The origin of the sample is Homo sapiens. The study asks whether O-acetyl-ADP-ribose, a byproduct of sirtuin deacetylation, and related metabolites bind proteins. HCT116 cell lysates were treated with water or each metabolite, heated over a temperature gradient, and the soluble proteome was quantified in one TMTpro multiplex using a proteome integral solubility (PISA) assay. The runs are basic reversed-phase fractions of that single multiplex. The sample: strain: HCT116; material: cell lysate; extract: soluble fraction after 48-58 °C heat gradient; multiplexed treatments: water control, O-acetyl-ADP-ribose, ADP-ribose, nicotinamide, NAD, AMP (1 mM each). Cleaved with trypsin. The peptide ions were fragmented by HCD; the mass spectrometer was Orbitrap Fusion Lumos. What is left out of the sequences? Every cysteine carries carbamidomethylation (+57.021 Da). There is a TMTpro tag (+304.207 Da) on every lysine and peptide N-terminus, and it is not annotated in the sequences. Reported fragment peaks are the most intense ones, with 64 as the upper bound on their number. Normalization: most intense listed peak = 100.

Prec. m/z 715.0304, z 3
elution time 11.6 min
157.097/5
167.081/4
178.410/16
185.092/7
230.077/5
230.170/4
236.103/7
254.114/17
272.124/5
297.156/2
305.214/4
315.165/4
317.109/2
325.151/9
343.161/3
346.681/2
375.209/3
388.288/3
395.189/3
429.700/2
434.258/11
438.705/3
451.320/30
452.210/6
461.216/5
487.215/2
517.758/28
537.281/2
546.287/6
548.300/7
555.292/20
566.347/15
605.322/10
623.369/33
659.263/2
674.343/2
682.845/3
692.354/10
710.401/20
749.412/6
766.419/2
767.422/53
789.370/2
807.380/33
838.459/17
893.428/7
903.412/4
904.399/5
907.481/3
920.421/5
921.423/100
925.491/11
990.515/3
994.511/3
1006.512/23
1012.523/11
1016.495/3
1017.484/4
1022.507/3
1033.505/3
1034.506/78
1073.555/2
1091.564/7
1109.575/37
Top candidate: ENGSDNLPSSAGSGDK
Match confidence: 99%
Modifications: only the fixed ones
Molecular formula: C75[13C]14H145N21[15N]4O35
Calculated mass: 2142.0686 Da
Mass error: +0.4 ppm
Explained intensity: 84%
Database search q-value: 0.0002
Residues whose order the peaks leave open: none
Peak labels: [(921.423, "b6"), (1034.506, "b7"), (767.422, "y5"), (1109.575, "y9"), (807.380, "b5"), (623.369, "y3"), (451.320, "y1"), (1006.512, "a7"), (710.401, "y4"), (555.292, "y9²⁺"), (254.114, "internal PSS-H2O"), (838.459, "y6"), (566.347, "y2"), (434.258, "b1"), (925.491, "y7"), (1012.523, "y8"), (692.354, "b4"), (605.322, "b3"), (548.300, "b2"), (1091.564, "y9-H2O"), (185.092, "internal PS"), (893.428, "a6"), (546.287, "y9-H2O²⁺"), (749.412, "y5-H2O"), (157.097, "internal PS-CO"), (230.077, "internal DN"), (272.124, "internal PSS"), (904.399, "b6-NH3"), (305.214, "cleaved tag"), (1017.484, "b7-NH3"), (167.081, "internal PS-H2O"), (903.412, "b6-H2O"), (375.209, "y5-H2O²⁺"), (1016.495, "b7-H2O"), (343.161, "internal DNL"), (907.481, "y7-H2O"), (994.511, "y8-H2O"), (487.215, "internal PSSAGS"), (674.343, "b4-H2O"), (789.370, "b5-H2O"), (317.109, "internal SDN")]